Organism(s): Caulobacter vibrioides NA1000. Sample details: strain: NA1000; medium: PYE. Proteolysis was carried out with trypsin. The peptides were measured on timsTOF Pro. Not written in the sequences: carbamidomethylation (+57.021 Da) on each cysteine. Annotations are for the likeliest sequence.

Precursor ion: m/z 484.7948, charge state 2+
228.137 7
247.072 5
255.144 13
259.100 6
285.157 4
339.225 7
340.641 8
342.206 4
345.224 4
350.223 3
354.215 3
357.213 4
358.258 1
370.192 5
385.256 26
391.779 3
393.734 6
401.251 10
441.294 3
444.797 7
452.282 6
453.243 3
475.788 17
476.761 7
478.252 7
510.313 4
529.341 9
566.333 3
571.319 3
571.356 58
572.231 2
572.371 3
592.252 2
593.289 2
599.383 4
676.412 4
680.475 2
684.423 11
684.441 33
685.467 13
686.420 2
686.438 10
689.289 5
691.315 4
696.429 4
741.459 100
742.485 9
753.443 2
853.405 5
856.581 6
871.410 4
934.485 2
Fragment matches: 228.137 [b3]; 255.144 [y2-NH3]; 285.157 [b4]; 357.213 [internal-GLSV]; 385.256 [y3]; 475.788 [prec-H2O++]; 566.333 [b7-H2O]; 571.356 [y5]; 684.441 [y6]; 741.459 [y7]
Peptide: GGLGLSVLPR (0.90)
Chemical formula: C43H77N13O12 | Error: -6.6 ppm | Explained intensity: 56% | Backbone bonds with an ion: 4 of 9 | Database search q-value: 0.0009 | Source protein: Transcriptional regulator CztR (cztR, A0A0H3CDL3) | Organism: Caulobacter vibrioides | Observed mass: 967.575 Da | Residues whose order the peaks leave open: G1-L3, S6-V7, L8-R10